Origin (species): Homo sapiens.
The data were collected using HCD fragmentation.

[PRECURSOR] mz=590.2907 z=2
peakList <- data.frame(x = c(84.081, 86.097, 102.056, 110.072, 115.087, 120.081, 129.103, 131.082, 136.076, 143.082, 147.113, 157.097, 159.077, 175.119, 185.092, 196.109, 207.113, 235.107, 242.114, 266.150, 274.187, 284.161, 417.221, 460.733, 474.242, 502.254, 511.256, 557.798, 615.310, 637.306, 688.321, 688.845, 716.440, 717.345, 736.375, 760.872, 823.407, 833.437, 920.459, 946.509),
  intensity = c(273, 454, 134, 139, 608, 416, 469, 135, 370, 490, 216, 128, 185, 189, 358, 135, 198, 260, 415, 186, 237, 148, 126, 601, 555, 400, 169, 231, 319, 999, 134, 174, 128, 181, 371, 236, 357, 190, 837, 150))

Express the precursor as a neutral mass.
From (m/z − 1.00728) × 2 we get 1178.567 Da.

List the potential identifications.
GTTPSVYGGAGGR [almost certain, 99%]

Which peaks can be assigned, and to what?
{"131.082": "a2", "136.076": "immonium Y", "157.097": "PS-CO internal", "159.077": "b2", "175.119": "y1", "185.092": "PS internal", "242.114": "b3-H2O", "266.150": "PSV-H2O internal", "284.161": "PSV internal", "417.221": "y5", "460.733": "y10 2+", "474.242": "y6", "502.254": "y11-H2O 2+", "511.256": "y11 2+", "637.306": "y7", "736.375": "y8", "823.407": "y9", "920.459": "y10"}

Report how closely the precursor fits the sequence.
The deviation from the calculated m/z of 590.2913 is -1.0 ppm.

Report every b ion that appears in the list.
b2.

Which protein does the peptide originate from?
Keratin, type I cytoskeletal 20 (KRT20, P35900), residues 30 to 42.

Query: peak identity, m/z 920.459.
m/z 920.459 corresponds to y10, i.e. the last 10 residues (PSVYGGAGGR), charge 1+.